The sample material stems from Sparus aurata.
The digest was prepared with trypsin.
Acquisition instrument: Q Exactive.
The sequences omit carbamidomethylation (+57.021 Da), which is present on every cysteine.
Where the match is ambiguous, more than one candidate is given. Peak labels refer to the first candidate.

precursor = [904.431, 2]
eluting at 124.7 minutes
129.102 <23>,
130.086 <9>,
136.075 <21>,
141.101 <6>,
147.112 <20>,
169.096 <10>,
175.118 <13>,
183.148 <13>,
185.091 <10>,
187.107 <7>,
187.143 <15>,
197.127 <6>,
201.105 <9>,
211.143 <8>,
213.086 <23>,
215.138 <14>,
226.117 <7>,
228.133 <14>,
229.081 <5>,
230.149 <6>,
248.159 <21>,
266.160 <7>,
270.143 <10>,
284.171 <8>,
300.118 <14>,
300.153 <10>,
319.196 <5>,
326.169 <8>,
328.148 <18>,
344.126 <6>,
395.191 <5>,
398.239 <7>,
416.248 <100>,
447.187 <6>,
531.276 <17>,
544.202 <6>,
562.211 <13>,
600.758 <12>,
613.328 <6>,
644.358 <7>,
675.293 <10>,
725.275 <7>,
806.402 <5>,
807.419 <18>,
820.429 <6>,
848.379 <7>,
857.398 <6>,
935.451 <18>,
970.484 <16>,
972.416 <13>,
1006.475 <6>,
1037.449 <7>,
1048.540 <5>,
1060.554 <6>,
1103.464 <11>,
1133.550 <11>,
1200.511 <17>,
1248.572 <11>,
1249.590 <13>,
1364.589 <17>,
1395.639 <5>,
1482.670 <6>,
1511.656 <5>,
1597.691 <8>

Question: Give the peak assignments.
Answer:
  147.112 y1
  248.159 y2
  319.196 y3
  416.248 y4
  531.276 y5
  644.358 y6
  807.419 y7
  970.484 y8
  1133.550 y9
  1248.572 y10
  1395.639 y11
  1482.670 y12
  1597.691 y13
  211.143 b2
  326.169 b3
  675.293 b6
  129.102 y1-18
  130.086 y1-17
  230.149 y2-18
  398.239 y4-18
  395.191 b4-18
  183.148 a2
  141.101 internal PA-28
  169.096 internal PA
  185.091 internal PD-28
  213.086 internal PD
  270.143 internal PAT
  300.118 internal PDS
  447.187 internal PDSF
  562.211 internal PDSFD
  725.275 internal PDSFDY
  136.075 Y immonium

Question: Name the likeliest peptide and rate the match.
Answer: LPDSFDYYYIDPATK
Est. probability: 0.90

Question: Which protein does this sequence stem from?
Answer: Deoxyribonuclease-2-alpha (LOC115590480, A0A671VJW3), residues 48 to 62.

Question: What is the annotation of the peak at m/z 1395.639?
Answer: The peak at m/z 1395.639 comes from y11, that is, the last 11 residues (FDYYYIDPATK), charge 1+.